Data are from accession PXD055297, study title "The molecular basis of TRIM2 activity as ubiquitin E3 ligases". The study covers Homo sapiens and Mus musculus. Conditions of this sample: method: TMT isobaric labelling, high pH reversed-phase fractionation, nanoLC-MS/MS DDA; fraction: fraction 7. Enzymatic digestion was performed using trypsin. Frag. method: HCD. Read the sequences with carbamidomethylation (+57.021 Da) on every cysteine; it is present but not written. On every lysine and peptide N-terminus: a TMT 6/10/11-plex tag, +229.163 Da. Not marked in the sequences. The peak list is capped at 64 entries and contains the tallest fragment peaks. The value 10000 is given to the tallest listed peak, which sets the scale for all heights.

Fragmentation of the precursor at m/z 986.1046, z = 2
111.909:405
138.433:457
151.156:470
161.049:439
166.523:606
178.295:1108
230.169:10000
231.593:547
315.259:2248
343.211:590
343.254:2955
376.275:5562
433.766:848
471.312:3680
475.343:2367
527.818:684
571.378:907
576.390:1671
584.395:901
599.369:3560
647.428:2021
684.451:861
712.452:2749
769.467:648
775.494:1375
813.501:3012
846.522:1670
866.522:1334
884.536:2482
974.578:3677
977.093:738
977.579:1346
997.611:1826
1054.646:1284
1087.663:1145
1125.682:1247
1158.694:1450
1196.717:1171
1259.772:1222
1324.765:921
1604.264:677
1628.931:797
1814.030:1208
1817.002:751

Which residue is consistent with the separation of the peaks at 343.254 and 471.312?
Observed 128.058, residue mass 128.059, matched to glutamine (Q).

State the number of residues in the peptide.
It has 15 residues.

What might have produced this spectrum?
IQQLTALGAAQATVK (0.99)

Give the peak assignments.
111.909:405 unassigned
138.433:457 unassigned
151.156:470 unassigned
161.049:439 unassigned
166.523:606 unassigned
178.295:1108 unassigned
230.169:10000 tag ion
231.593:547 unassigned
315.259:2248 a1
343.211:590 unassigned
343.254:2955 b1
376.275:5562 y1
433.766:848 unassigned
471.312:3680 b2
475.343:2367 y2
527.818:684 unassigned
571.378:907 a3
576.390:1671 y3
584.395:901 unassigned
599.369:3560 b3
647.428:2021 y4
684.451:861 unassigned
712.452:2749 b4
769.467:648 unassigned
775.494:1375 unassigned
813.501:3012 b5
846.522:1670 y6
866.522:1334 b6-18
884.536:2482 b6
974.578:3677 y8
977.093:738 p-18^2+
977.579:1346 p-17^2+
997.611:1826 unassigned
1054.646:1284 b8
1087.663:1145 y9
1125.682:1247 b9
1158.694:1450 y10
1196.717:1171 b10
1259.772:1222 unassigned
1324.765:921 b11
1604.264:677 unassigned
1628.931:797 unassigned
1814.030:1208 unassigned
1817.002:751 unassigned

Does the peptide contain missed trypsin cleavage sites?
Missed sites: 0.

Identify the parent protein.
Prefoldin subunit 5 (Pfdn5, Q9WU28, Mus musculus), residues 139 to 153.